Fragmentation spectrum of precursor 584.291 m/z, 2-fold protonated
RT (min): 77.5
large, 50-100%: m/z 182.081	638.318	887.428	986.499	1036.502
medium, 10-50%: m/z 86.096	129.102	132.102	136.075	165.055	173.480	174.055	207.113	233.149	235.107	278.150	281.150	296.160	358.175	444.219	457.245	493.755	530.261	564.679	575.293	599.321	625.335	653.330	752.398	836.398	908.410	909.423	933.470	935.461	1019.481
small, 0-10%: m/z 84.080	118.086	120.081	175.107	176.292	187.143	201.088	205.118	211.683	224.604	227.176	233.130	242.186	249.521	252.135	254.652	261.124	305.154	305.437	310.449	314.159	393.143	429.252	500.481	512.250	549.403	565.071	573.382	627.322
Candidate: YAPPTPPYVY
Reliability: 99%
Close rivals: n/a
Mods: none; Intensity explained: 51%; Bonds covered: 5 of 9; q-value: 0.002; Source protein: Pituitary homeobox 2 (PITX2, Q99697); Stretches of unproven order: Y1-A2, P3-T5
Peak assignments: 136.075 (immonium Y), 182.081 (y1), 207.113 (a2), 233.130 (int. PY-CO), 235.107 (b2), 261.124 (int. PY), 278.150 (int. PPT-H2O), 281.150 (y2), 296.160 (int. PPT), 358.175 (int. PPY), 444.219 (y3), 457.245 (int. PPYV), 512.250 (b5-H2O), 530.261 (b5), 638.318 (y5), 653.330 (int. PPTPPY), 887.428 (b8), 933.470 (y8), 986.499 (b9)

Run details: The analysed material came from Homo sapiens. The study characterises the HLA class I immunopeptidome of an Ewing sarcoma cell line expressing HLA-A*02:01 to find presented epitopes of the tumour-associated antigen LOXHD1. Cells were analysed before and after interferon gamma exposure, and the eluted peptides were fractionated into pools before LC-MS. Keep in mind that nobody digested this sample with a protease before measuring it. Source instrument: Orbitrap Fusion.